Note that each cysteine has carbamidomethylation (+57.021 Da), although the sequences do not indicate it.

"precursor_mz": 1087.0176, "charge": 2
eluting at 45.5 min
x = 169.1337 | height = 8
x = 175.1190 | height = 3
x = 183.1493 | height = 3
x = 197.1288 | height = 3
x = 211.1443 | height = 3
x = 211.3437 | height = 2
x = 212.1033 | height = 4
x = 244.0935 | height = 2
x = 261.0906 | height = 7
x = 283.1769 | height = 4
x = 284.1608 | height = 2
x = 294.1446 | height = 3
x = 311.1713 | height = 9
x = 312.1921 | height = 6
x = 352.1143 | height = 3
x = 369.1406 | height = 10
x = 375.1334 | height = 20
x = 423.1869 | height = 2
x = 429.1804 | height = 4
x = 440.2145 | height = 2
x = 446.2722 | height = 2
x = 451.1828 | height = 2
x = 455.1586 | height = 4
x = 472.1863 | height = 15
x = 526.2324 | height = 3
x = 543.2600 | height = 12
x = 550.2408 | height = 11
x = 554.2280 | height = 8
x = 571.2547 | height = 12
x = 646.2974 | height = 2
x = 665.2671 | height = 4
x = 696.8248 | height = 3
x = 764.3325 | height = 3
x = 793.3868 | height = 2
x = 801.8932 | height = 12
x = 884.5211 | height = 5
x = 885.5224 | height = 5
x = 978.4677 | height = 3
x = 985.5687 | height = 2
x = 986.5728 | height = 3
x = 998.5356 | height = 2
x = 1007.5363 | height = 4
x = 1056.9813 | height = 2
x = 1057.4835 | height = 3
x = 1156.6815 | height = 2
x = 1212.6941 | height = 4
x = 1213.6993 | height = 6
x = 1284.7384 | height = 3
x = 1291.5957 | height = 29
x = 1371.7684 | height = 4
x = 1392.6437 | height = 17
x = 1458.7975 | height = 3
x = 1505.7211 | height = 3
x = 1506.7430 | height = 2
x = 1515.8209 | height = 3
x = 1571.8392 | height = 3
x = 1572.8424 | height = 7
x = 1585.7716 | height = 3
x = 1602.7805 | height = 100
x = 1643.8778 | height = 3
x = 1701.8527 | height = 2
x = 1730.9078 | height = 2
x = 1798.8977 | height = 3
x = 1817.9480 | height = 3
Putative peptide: MENPVPITPSETIVDSCQR
Match probability: 0.99
Modified residues: only the fixed ones
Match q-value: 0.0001
Protein match: Sll1584 protein (sll1584, P73195)
Position in protein: 1-19
Organism: Synechocystis sp.
Order not fixed by the main ion series: M1-E2, P9-E11, T12-I13, S16-Q18
Peak labels: y1 175.1190 | y4 550.2408 | y5 665.2671 | y6 764.3325 | y8 978.4677 | y11 1291.5957 | y11 2+ 646.2974 | y12 1392.6437 | y12 2+ 696.8248 | y13 1505.7211 | y14 1602.7805 | y14 2+ 801.8932 | y15 1701.8527 | y16 1798.8977 | b2 261.0906 | b3 375.1334 | b4 472.1863 | b5 571.2547 | y14-NH3 2+ 793.3868 | b4-NH3 455.1586 | b5-NH3 554.2280 | a5 543.2600 | int PV-CO 169.1337 | int PI-CO 183.1493 | int PV 197.1288 | int PI 211.1443 | int NP 212.1033 | int EN 244.0935 | int NPV 311.1713 | int PIT 312.1921 | int ENPV 440.2145

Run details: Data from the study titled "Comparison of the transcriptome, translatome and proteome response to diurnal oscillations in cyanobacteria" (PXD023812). The sample originates from Synechocystis sp. PCC 6803 substr. GT-I. The protease used was trypsin. These are HCD spectra acquired on Q Exactive HF.